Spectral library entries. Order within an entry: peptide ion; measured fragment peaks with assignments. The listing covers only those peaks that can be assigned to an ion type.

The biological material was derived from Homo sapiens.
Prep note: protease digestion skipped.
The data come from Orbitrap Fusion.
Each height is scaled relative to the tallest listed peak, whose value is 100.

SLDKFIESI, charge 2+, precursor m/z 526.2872
* 84.04(11) (immonium E-H2O)
* 84.08(27) (immonium K-NH3)
* 86.10(100) (immonium L/I)
* 102.06(5) (immonium E)
* 120.08(24) (immonium F)
* 132.10(70) (y1)
* 173.13(88) (a2)
* 201.12(32) (b2)
* 219.13(70) (y2)
* 244.13(10) (int. DK)
* 330.17(5) (y3-H2O)
* 348.18(6) (y3)
* 391.20(6) (int. DKF)
* 444.25(4) (b4)
* 504.28(6) (int. LDKF)
* 573.31(4) (b5-H2O)
* 591.31(7) (b5)
* 704.40(7) (b6)
* 816.42(5) (b7-NH3)
* 833.44(13) (b7)
* 851.45(10) (y7)
* 903.45(43) (b8-NH3)
* 920.47(5) (b8)
Conf.: very high, 99%

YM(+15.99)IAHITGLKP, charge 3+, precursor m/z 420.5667
* 110.07(4) (immonium H)
* 116.07(13) (y1)
* 136.08(16) (immonium Y)
* 244.17(1) (y2)
* 311.11(4) (b2)
* 322.19(3) (int. IAH)
* 424.19(1) (b3)
* 469.22(1) (int. M(+15.99)IAH)
* 515.32(4) (y5)
* 568.29(2) (b5-CH4SO)
* 604.29(2) (a5)
* 632.29(6) (b5)
* 765.46(1) (y7)
* 836.50(2) (y8)
* 903.44(3) (b8)
* 949.58(11) (y9)
* 952.53(1) (b9-CH4SO)
* 988.53(2) (a9)
* 1016.52(7) (b9)
* 1096.62(9) (y10)
* 1144.62(2) (b10)
* 1259.68(100) (parent)
Conf.: very high, 99%

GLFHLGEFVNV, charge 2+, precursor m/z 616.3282
* 86.09(2) (immonium L/I)
* 87.06(2) (immonium N)
* 110.07(6) (immonium H)
* 118.09(2) (y1)
* 120.08(7) (immonium F)
* 143.12(2) (a2)
* 214.12(3) (y2-H2O)
* 215.10(8) (y2-NH3)
* 223.16(1) (int. HL-CO)
* 232.13(16) (y2)
* 251.15(2) (int. HL)
* 257.14(2) (int. FH-CO)
* 285.14(2) (int. FH)
* 331.20(2) (y3)
* 398.22(2) (int. LFH)
* 427.25(4) (a4)
* 455.24(6) (b4)
* 478.27(1) (y4)
* 540.33(3) (a5)
* 548.78(1) (b10-H2O^2+)
* 549.28(2) (b10-NH3^2+)
* 568.33(7) (b5)
* 607.32(4) (parent-H2O^2+)
* 625.35(3) (b6)
* 726.39(3) (a7)
* 754.39(15) (b7)
* 873.46(6) (a8)
* 883.45(1) (b8-H2O)
* 901.46(30) (b8)
* 972.53(4) (a9)
* 1000.53(51) (b9)
* 1114.57(32) (b10)
* 1231.65(100) (parent)
Conf.: very high, 99%